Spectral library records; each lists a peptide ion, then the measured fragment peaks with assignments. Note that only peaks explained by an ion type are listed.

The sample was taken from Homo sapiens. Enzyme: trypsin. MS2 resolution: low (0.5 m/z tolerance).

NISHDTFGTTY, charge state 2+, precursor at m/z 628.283
ion 283.10: 21 y2, ion 423.28: 7 y4-H2O
ion 441.27: 6 y4, ion 514.84: 11 y9^2+
ion 528.81: 100 b10-H2O^2+, ion 537.84: 24 b10^2+
ion 588.42: 13 y5, ion 619.33: 48 precursor-H2O^2+
ion 668.30: 13 b6, ion 815.48: 26 b7
ion 872.46: 11 b8, ion 955.63: 15 b9-H2O
ion 973.53: 48 b9, ion 1028.52: 16 y9
ion 1074.56: 18 b10
Probability: 99%